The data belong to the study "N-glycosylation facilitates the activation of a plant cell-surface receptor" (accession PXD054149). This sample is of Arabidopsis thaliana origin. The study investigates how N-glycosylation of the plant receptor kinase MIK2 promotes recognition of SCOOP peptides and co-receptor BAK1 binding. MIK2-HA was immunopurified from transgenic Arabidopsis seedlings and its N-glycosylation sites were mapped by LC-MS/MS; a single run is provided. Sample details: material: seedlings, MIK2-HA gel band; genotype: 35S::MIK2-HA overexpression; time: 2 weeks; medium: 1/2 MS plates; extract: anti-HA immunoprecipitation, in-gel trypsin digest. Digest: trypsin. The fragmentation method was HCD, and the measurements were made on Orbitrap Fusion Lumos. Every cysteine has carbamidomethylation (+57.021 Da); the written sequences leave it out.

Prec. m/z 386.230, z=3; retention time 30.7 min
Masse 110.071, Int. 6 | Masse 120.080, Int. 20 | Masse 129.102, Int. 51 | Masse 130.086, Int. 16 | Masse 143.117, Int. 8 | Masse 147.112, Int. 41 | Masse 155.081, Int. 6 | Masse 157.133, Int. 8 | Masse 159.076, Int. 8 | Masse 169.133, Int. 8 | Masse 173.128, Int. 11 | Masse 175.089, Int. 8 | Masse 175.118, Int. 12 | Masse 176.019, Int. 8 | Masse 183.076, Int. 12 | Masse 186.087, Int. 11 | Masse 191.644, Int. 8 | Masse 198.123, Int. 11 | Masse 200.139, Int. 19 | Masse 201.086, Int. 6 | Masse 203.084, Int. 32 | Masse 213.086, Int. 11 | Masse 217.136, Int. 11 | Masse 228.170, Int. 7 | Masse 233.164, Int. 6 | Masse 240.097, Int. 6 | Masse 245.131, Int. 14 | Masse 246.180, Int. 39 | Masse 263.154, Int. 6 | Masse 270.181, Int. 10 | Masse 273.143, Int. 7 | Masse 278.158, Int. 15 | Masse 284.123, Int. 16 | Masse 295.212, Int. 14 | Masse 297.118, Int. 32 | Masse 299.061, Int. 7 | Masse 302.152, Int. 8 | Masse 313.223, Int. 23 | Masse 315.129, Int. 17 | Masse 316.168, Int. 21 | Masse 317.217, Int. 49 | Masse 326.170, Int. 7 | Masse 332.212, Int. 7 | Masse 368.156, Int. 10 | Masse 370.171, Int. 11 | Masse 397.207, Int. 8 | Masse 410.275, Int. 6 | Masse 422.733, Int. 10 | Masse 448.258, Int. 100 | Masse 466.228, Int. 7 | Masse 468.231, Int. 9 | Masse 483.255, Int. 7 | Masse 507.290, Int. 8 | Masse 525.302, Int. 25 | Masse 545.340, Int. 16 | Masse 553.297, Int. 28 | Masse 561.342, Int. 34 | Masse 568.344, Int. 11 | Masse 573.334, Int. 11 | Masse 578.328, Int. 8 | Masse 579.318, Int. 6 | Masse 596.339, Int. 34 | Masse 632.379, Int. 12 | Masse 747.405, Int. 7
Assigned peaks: 147.112 is y1, 246.180 is y2, 317.217 is y3, 448.258 is y4, 561.342 is y5, 632.379 is y6, 747.405 is y7, 422.733 is y8²⁺, 200.139 is b2, 313.223 is b3, 410.275 is b4, 525.302 is b5, 263.154 is b5²⁺, 596.339 is b6, 129.102 is y1-H2O, 130.086 is y1-NH3, 228.170 is y2-H2O, 295.212 is b3-H2O, 507.290 is b5-H2O, 578.328 is b6-H2O, 579.318 is b6-NH3, 568.344 is a6, 175.089 is internal-MA-CO, 203.084 is internal-MA, 213.086 is internal-PN[Deamidated], 217.136 is internal-IM-CO, 245.131 is internal-IM, 284.123 is internal-PN[Deamidated]A, 302.152 is internal-MAV, 316.168 is internal-AIM, 326.170 is internal-LPN[Deamidated], 397.207 is internal-LPN[Deamidated]A
What it could be:
1. AKLPN[Deamidated]AIMAVK	99%
Modifications: deamidation on N5 | Theoretical neutral mass: 1155.6686 Da | Share of listed intensity explained: 66% | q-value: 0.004 | Observed mass: 1155.668 Da